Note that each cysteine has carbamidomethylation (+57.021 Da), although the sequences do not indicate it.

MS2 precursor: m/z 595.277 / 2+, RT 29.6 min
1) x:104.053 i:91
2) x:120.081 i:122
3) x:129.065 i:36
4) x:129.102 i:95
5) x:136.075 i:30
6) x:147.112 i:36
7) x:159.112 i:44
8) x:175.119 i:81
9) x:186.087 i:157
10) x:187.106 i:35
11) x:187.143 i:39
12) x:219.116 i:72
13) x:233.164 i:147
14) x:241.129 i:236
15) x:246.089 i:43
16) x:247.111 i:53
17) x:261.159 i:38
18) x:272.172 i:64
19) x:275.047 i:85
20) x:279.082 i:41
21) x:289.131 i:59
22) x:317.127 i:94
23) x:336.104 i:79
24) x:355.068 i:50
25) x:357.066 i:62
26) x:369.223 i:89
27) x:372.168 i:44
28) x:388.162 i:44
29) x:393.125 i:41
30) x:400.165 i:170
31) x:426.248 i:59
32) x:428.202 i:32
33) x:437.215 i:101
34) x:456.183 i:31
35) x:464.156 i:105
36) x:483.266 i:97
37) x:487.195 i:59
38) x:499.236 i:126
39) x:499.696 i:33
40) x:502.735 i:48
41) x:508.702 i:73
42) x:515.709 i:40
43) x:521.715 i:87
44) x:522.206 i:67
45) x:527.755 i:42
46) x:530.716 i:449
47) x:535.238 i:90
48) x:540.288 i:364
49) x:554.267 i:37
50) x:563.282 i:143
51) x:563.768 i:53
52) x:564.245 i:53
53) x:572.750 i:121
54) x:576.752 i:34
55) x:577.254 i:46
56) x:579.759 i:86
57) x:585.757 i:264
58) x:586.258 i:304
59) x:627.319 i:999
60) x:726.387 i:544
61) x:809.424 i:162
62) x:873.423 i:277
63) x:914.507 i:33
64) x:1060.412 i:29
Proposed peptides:
#1 AGGMM(+15.99)VSGGGPPR (99%)
Mods: oxidation on M5; Elemental formula: C47H80N16O16S2; Theoretical neutral mass: 1188.5380 Da; Explained intensity: 53%; Order not shown by the fragments: A1-G2
Fragment assignments: 175.119 y1; 272.172 y2; 369.223 y3; 426.248 y4; 483.266 y5; 540.288 y6; 627.319 y7; 726.387 y8; 873.423 y9; 437.215 y9²⁺; 502.735 y10²⁺; 129.065 b2; 186.087 b3; 317.127 b4; 809.424 y9-CH4SO; 400.165 b5-CH4SO; 289.131 a4; 159.112 VS-CO internal; 187.106 VS internal; 219.116 M(+15.99)V-CO internal; 246.089 GGM internal; 247.111 M(+15.99)V internal; 279.082 MM(+15.99) internal; 336.104 GMM(+15.99) internal; 393.125 GGMM(+15.99) internal; 104.053 imm M

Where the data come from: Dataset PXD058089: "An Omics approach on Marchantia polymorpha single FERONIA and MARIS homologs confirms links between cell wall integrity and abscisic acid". The sample under study is from Marchantia polymorpha. Sample details: run type: fraction series; material: thallus with rhizoids; pooled conditions: Tak-1, Tak-2, Mpfer-1, Mpmri-1; extract: strong cation exchange fractionation; fraction: SCX fraction 5. Enzyme used for proteolysis: trypsin. Spectra were recorded on Q Exactive Plus using HCD fragmentation.